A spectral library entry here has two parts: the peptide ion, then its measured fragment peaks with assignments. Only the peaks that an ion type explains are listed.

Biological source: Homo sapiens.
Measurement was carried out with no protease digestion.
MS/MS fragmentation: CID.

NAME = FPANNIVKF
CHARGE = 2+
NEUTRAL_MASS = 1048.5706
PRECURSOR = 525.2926
166.086 = 60 "y1"; 217.133 = 93 "a2"; 228.170 = 52 "VK internal"; 245.128 = 91 "b2"
277.154 = 39 "y2-NH3"; 294.181 = 330 "y2"; 316.165 = 34 "b3"; 393.250 = 119 "y3"
442.753 = 40 "b8++"; 443.249 = 44 "y8-NH3++"; 451.758 = 999 "y8++"; 510.267 = 39 "PANNI internal"
609.336 = 63 "PANNIV internal"; 620.376 = 51 "y5"; 640.310 = 103 "b6-NH3"; 657.335 = 127 "b6"
728.410 = 54 "a7"; 734.420 = 105 "y6"; 739.377 = 529 "b7-NH3"; 756.404 = 600 "b7"
805.457 = 450 "y7"; 884.499 = 227 "b8"; 902.510 = 135 "y8"
Estimated confidence: very strong

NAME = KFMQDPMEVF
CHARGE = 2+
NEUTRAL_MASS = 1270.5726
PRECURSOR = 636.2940
265.155 = 157 "y2"; 276.171 = 10 "b2"; 358.143 = 27 "PME internal"; 376.187 = 11 "y3-H2O"
394.198 = 15 "y3"; 407.175 = 16 "FMQ internal"; 407.211 = 47 "b3"; 457.212 = 66 "PMEV internal"
473.171 = 16 "DPME internal"; 495.707 = 17 "b8-NH3++"; 504.220 = 132 "b8++"; 518.244 = 33 "b4-NH3"
522.202 = 39 "FMQD internal"; 535.270 = 116 "b4"; 544.749 = 26 "b9-H2O++"; 545.242 = 155 "b9-NH3++"
553.755 = 999 "b9++"; 650.297 = 140 "b5"; 737.318 = 73 "y6"; 865.379 = 25 "y7"
878.391 = 68 "b7"; 978.407 = 383 "y8-H2O"; 990.407 = 12 "b8-NH3"; 996.418 = 19 "y8"
1007.433 = 751 "b8"; 1089.485 = 10 "b9-NH3"; 1106.501 = 450 "b9"; 1125.475 = 20 "y9-H2O"
Estimated confidence: very strong